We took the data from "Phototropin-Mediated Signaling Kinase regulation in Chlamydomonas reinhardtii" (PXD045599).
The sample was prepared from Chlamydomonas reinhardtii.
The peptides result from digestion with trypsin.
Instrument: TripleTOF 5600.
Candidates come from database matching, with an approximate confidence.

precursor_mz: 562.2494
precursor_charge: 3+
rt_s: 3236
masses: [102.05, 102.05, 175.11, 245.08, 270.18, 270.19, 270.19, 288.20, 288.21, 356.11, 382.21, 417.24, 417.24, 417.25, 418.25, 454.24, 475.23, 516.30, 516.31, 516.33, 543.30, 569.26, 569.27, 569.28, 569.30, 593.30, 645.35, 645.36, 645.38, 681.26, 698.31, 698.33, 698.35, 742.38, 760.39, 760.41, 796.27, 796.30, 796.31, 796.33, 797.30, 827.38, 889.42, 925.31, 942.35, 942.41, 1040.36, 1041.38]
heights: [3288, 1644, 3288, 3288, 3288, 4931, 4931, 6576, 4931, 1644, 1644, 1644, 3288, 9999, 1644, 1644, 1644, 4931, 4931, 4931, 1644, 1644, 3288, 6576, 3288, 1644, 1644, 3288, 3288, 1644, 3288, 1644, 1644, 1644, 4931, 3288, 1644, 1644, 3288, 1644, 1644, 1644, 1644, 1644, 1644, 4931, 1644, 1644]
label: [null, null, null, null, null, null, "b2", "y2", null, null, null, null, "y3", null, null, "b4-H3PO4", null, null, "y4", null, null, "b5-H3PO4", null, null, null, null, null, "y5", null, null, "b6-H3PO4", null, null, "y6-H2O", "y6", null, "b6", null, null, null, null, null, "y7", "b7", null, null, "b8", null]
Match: RLS[+79.9663]DDEEDEVELR
P(correct): 0.99
Formula: C64H106N19O32P
Monoisotopic mass: 1683.6989 Da
Precursor error: +16.3 ppm
Bonds covered: 7 of 12
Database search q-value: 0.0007
From protein: Flagellar associated protein (CHLRE_10g454700v5, A0A2K3DBF1)
Measured neutral mass: 1683.726 Da
Stretches of unproven order: R1-L2, S3-E6, L12-R13